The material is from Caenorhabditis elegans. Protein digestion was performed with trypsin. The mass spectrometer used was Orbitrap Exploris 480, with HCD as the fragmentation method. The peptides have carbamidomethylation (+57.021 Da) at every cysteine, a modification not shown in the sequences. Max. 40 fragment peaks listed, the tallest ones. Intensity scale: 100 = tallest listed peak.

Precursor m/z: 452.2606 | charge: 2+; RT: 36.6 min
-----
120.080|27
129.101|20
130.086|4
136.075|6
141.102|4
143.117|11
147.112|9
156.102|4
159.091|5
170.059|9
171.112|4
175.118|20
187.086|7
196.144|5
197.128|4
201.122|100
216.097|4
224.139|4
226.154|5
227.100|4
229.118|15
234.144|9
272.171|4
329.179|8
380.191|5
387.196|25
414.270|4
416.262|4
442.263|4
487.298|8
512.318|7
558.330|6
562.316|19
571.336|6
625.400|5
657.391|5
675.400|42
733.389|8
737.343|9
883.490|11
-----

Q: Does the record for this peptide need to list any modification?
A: No, nothing to report.

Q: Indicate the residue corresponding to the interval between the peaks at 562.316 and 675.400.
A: The difference is 113.084, which corresponds to leucine or isoleucine (L/I), residue mass 113.084.

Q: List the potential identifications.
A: DILTNLSK (strong)

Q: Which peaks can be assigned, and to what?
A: y1-18 at 129.101 | y1-17 at 130.086 | y1 at 147.112 | a2 at 201.122 | internal-TN at 216.097 | b2 at 229.118 | y2 at 234.144 | internal-LTN at 329.179 | internal-ILTN at 442.263 | y5 at 562.316 | y6-18 at 657.391 | y6 at 675.400